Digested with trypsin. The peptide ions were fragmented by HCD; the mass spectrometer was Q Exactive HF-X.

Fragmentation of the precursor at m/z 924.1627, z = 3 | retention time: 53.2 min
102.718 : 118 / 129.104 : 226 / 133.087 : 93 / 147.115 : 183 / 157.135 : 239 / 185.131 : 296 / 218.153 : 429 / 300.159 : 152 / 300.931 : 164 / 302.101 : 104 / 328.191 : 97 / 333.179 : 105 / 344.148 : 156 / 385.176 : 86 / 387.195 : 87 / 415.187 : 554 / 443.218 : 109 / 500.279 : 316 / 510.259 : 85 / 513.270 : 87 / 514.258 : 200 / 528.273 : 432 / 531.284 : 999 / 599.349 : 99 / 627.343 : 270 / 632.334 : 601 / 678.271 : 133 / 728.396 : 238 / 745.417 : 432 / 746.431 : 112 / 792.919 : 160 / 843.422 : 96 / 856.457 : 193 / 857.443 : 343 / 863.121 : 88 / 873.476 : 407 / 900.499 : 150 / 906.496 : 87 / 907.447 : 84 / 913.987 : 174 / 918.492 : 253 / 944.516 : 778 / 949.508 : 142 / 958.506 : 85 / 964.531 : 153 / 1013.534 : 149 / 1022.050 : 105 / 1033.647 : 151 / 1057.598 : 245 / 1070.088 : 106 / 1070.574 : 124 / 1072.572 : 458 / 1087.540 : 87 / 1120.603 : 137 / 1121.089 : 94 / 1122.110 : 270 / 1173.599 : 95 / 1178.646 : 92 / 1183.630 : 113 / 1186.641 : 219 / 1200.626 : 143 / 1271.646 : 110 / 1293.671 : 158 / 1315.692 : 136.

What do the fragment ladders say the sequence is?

Precursor m/z = 924.1627, charge = 3+, neutral mass = 2769.466 Da.

From the C-terminus, the y series, with water plus one proton (19.018) as its origin:
y1 147.115: +128.097 = K
y2 218.153: +71.038 = A
y3 333.179: +115.026 = D
y5 531.284: +198.105 = possibly P + T (order not shown)
y6 632.334: +101.050 = T
y7 745.417: +113.083 = L/I
y8 873.476: +128.059 = Q
y9 944.516: +71.040 = A
y10 1057.598: +113.082 = L/I
y11 1186.641: +129.043 = E
y12 1315.692: +129.051 = E
Spacing between the final y ion and MH+: 1454.78 = a gap, left open

b ladder as read from the N-terminus, with a proton (1.007) as the base:
b2 185.131: +184.124 = possibly A + L/I (order not shown)
b3 300.159: +115.028 = D
b4 415.187: +115.028 = D
b5 528.273: +113.086 = L/I
b6 627.343: +99.070 = V
b7 728.396: +101.053 = T
b8 843.422: +115.026 = D

Given the precursor mass, the b ion at 843.422 and the y ion at 1315.692 break bonds that are 612.37 apart: a gap, left open

Reading, N- to C-terminus: [gap 184.124]DDLVTD[gap 612.37]EELAQLT[gap 198.105]DAK (unresolved stretches are given as masses). Leu and Ile weigh the same, so both are written L.

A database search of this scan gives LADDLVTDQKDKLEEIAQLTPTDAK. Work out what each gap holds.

The gap of 184.124 is LA, calculated 184.121.
The gap of 612.37 is QKDKL, calculated 612.360.
The gap of 198.105 is PT, calculated 198.100.
Whole peptide: calculated 2769.428 Da, measured 2769.466.

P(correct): 99%
Annotated peaks: 531.28: y5, 944.52: y9, 632.33: y6, 415.19: b4, 1072.57: y19 2+, 528.27: b5, 745.42: y7, 218.15: y2, 873.48: y8, 857.44: b15 2+, 500.28: a5, 185.13: b2, 627.34: b6, 1122.11: y20 2+, 918.49: precursor-NH3 3+, 1057.60: y10, 157.14: a2, 728.40: b7, 129.10: y1-H2O, 1186.64: y11, 514.26: y5-NH3, 856.46: y8-NH3, 147.12: y1, 913.99: b16 2+, 792.92: b14 2+, 1293.67: y23 2+, 344.15: DDL internal, 964.53: y17 2+, 300.16: b3, 900.50: y16 2+, 1013.53: b18 2+, 949.51: b17 2+, 1120.60: b20 2+, 1315.69: y12, 443.22: DDLV internal, 333.18: y3, 1022.05: y18 2+, 302.10: ADD internal, 599.35: a6, 328.19: DLV internal, 843.42: b8, 1178.65: y21 2+, 387.20: a4, 513.27: y5-H2O, 385.18: PTDA internal, 510.26: b5-H2O